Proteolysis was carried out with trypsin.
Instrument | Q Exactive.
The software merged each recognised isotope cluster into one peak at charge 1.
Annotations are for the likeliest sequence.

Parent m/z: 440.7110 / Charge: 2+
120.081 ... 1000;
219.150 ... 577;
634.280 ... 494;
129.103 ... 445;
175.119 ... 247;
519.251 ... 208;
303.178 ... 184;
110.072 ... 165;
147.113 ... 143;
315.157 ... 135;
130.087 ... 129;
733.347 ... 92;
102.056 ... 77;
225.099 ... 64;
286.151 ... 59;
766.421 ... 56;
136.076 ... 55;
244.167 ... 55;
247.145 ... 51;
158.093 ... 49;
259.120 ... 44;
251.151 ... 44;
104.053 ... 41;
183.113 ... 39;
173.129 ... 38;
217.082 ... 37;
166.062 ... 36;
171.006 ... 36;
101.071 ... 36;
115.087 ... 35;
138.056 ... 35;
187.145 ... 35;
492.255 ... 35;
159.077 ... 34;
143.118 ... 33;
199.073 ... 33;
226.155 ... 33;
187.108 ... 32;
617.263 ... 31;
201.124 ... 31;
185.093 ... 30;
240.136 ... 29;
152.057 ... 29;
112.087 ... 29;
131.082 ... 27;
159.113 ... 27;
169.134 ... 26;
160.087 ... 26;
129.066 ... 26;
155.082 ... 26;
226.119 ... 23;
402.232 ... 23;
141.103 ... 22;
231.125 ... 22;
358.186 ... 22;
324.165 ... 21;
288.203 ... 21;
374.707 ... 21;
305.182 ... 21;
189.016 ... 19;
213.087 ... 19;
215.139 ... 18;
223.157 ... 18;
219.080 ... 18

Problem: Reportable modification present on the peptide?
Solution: No, nothing to report.

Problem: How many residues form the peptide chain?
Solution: Residues: 7.

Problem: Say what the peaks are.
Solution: imm. Q 101.071 | imm. E 102.056 | imm. R-NH3 112.087 | imm. F 120.081 | y1-NH3 158.093 | y1 175.119 | SE-H2O internal 199.073 | SE internal 217.082 | a2 219.150 | b2 247.145 | y2-NH3 286.151 | y2 303.178 | y4 519.251 | y5 634.280 | y6 733.347

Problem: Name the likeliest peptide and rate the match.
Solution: FVDSEQR (secure)

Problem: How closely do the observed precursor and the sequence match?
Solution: From the calculated m/z, 440.7116, an error of -1.4 ppm follows.

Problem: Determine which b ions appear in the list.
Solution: b2.

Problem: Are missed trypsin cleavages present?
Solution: None were missed.